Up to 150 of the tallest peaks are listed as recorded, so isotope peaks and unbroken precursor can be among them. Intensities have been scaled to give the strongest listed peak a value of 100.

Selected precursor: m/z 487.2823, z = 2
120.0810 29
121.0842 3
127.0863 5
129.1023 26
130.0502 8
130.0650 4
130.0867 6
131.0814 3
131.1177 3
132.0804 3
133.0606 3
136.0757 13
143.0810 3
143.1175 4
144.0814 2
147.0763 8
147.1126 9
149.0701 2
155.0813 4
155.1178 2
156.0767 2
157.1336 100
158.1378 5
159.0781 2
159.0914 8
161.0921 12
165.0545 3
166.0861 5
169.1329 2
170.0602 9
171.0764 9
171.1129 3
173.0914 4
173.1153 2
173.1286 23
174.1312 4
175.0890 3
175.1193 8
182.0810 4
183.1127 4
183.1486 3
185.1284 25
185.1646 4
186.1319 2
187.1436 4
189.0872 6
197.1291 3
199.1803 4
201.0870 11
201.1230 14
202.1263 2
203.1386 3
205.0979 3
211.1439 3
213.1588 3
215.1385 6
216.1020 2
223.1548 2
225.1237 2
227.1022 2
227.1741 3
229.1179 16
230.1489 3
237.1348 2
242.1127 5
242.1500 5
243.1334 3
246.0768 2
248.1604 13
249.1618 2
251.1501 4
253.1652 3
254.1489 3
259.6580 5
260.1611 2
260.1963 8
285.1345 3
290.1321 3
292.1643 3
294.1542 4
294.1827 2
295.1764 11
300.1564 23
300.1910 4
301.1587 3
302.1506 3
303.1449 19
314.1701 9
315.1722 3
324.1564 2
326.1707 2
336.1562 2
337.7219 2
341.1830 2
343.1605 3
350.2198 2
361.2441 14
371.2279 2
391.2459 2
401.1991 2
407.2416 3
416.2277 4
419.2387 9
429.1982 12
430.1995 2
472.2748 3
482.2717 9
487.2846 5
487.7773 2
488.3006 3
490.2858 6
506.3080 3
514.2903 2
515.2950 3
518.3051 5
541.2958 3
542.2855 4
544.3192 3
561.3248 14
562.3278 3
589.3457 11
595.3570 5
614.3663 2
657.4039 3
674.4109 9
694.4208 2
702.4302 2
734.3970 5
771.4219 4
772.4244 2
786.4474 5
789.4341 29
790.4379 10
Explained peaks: 129.1023 (y1-H2O); 130.0867 (y1-NH3); 147.1126 (y1); 157.1336 (a2); 158.1378 (a2 isotope); 185.1284 (b2); 186.1319 (b2 isotope); 230.1489 (y2-H2O); 237.1348 (y4-NH3++); 248.1604 (y2); 249.1618 (y2 isotope); 300.1564 (b3); 301.1587 (b3 isotope); 314.1701 (int(LAE)); 315.1722 (int(LAE) isotope); 361.2441 (y3); 429.1982 (int(DLAE)); 430.1995 (int(DLAE) isotope); 472.2748 (y4-H2O); 487.2846 (precursor++); 490.2858 (y4); 561.3248 (y5); 562.3278 (y5 isotope); 674.4109 (y6); 771.4219 (y7-H2O); 772.4244 (y7-H2O isotope); 789.4341 (y7); 790.4379 (y7 isotope)
Likeliest peptide: ALDLAELTK (prob. 99%)
Molecular formula: C43H76N10O15
Explained intensity: 41%
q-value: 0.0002
From protein: FUN14 domain-containing protein 2 (Fundc2, Q9D6K8)
Location: 15-23
Organism: Mus musculus
Neutral mass: 972.550 Da
Cleavage: one end was not made by the enzyme

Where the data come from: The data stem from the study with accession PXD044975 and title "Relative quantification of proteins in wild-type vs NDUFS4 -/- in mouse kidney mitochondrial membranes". Organism of origin: Mus musculus. Sample details: material: kidney mitochondrial membranes; genotype: Ndufs4 knockout (-/-); health: Leigh syndrome model; time: age 4-5 weeks. Digest: trypsin. Fragment spectra were generated by HCD and measured on Q Exactive HF.